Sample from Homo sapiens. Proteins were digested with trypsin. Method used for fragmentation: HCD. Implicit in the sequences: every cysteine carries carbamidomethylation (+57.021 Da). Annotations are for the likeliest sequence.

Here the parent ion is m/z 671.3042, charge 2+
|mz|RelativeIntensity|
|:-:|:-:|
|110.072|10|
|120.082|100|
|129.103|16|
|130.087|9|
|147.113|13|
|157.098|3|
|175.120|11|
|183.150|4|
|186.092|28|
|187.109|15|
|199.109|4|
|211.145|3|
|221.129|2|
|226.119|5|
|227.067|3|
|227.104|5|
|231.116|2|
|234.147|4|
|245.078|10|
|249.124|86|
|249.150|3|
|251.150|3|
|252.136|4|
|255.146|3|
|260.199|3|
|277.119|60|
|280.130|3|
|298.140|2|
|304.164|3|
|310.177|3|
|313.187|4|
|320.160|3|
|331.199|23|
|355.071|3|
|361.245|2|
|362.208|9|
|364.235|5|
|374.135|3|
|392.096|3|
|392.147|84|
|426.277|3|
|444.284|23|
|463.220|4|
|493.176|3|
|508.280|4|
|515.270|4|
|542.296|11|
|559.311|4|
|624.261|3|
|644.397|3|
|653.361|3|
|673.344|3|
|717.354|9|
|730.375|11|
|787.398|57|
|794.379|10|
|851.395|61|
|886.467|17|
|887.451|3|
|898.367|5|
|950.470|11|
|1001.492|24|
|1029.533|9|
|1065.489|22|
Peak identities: y1 (147.113), y2 (260.199), y3 (361.245), y4 (508.280), y7 (794.379), y8 (851.395), y9 (950.470), y10 (1065.489), b2 (277.119), b3 (392.147), y1-H2O (129.103), y1-NH3 (130.087), y4-CH4SO (444.284), y5-CH4SO (559.311), y7-CH4SO (730.375), y8-CH4SO (787.398), y9-CH4SO (886.467), y10-CH4SO (1001.492), b3-H2O (374.135), a2 (249.124), VG internal (157.098), ED-H2O internal (227.067), ED internal (245.078), imm(F) (120.082)
Ranked matches:
1. FEDVGGNDM(ox)TLK | 99%
Formula: C56H88N14O22S
Bond coverage: 8 of 11
Organism: Homo sapiens
Order not shown by the fragments: F1-E2, G6-D8